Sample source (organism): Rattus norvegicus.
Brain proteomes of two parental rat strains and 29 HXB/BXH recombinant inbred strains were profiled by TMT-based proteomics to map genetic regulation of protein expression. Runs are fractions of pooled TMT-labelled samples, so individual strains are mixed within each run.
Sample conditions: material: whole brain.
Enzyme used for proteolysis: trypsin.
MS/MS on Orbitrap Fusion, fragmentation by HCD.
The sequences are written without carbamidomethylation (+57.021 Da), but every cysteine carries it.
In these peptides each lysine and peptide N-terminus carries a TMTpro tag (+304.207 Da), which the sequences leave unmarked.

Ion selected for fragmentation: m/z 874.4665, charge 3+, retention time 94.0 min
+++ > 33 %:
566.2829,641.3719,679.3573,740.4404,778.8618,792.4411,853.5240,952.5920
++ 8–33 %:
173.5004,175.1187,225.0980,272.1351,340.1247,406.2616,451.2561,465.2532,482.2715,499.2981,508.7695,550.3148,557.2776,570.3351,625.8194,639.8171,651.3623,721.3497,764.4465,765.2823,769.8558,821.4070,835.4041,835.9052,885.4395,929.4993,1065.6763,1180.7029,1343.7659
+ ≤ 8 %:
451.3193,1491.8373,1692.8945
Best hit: TGSEIHSDFYDIVLVAAPLNR - very high, 99%
Molecular formula: C112[13C]7H186N28[15N]2O36; Calculated monoisotopic mass: 2620.3822 Da; Error: -1.7 ppm; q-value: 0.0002; Protein match: Prenylcysteine oxidase 1 (Pcyox1, Q99ML5); Position in protein: 298-318; Measured neutral mass: 2620.378 Da; Order taken from the database: G2-S3, P18-N20
Assigned peaks: 778.8618 is b11 2+ | 566.2829 is b8 2+ | 792.4411 is b5 | 679.3573 is b4 | 853.5240 is y8 | 641.3719 is y6 | 952.5920 is y9 | 740.4404 is y7 | 465.2532 is b6 2+ | 482.2715 is y4-NH3 | 639.8171 is b9 2+ | 499.2981 is y4 | 1065.6763 is y10 | 570.3351 is y5 | 557.2776 is b8-H2O 2+ | 508.7695 is b7 2+ | 1180.7029 is y11 | 835.9052 is b12 2+ isotope | 175.1187 is y1 | 1343.7659 is y12 | 769.8558 is b11-H2O 2+ | 835.4041 is b12 2+ | 764.4465 is a5 | 406.2616 is b1 | 651.3623 is a4 | 340.1247 is internal HSD | 272.1351 is y2-NH3 | 225.0980 is internal HS | 929.4993 is b6 | 721.3497 is b10 2+ | 550.3148 is b3 | 1692.8945 is y15